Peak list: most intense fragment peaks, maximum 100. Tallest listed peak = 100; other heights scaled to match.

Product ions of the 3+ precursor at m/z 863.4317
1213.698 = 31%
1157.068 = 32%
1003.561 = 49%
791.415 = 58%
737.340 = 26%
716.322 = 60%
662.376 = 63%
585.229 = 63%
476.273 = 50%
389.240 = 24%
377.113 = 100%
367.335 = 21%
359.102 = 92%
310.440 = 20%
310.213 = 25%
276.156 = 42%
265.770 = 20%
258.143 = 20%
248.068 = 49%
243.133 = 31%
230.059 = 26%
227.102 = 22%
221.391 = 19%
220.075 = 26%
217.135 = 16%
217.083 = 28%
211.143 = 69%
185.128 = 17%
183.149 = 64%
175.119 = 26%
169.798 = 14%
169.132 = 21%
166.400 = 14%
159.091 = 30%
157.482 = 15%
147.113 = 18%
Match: C[Carbamidomethyl]SEIC[Carbamidomethyl]GILHSSMPIVIESVSLEK (prob. 90%)
Error: +1.4 ppm | Backbone bonds with an ion: 10 of 22 | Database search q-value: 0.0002 | Protein's organism: Madurella mycetomatis | Measured neutral mass: 2587.273 Da | Order taken from the database: C1-S2, I4-M12, P13-I14, V15-I16, S18-V19
Assignments: 147.113 y1 | 183.149 int(PI-CO) | 211.143 int(PI) | 217.083 int(SE) | 220.075 a2 | 230.059 b2-H2O | 243.133 int(EI) | 248.068 b2 | 258.143 y2-H2O | 276.156 y2 | 310.213 int(PIV) | 359.102 b3-H2O | 377.113 b3 | 389.240 y3 | 476.273 y4 | 662.376 y6 | 791.415 y7 | 1003.561 y9 | 1157.068 b21(2+) | 1213.698 y11

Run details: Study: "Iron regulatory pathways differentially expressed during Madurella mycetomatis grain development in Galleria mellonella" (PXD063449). The sample is from Madurella mycetomatis. Sample conditions: strain: MM55; material: mycelia; treatment: iron limitation; time: 7 days; medium: iron-deplete yeast nitrogen base with glucose and glutamine, pH 6.5; extract: SDS lysate, FASP tryptic digest. Digested with trypsin. MS instrument: Q Exactive | fragmentation: HCD.